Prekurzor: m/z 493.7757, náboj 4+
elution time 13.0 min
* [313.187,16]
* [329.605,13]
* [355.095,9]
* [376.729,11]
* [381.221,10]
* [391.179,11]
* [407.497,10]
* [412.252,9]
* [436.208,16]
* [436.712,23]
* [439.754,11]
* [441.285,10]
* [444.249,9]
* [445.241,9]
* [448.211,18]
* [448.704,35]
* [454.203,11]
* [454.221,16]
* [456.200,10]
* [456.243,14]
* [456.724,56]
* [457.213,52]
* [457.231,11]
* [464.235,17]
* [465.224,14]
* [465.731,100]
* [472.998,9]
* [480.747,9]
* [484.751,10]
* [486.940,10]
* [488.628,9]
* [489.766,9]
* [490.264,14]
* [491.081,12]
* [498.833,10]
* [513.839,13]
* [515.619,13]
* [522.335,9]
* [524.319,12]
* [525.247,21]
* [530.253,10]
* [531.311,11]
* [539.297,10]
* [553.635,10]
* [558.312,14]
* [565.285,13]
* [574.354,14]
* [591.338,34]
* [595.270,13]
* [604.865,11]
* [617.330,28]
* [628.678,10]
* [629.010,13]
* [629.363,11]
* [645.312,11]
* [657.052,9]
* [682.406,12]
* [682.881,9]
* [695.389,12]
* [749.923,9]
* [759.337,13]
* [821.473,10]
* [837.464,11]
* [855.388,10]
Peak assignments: 645.312: y5, 515.619: y13+++, 558.312: y14+++, 591.338: y15+++, 821.473: b8-H2O
Best candidate: AEVKSPKVKKTMFGKMY, probability 90%
Mods: none; Mass error: +2.6 ppm; Matched intensity: 8%; From protein: AHNAK nucleoprotein (Ahnak, E9Q616); Residues the ladder does not order: A1-E2, S5-M12, F13-Y17

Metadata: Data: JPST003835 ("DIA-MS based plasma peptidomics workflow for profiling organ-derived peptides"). The sample was prepared from Mus musculus. Experimental condition: material: kidney; extract: endogenous peptide extract. No digest: the peptides were measured without adding a protease. Instrument used: timsTOF HT.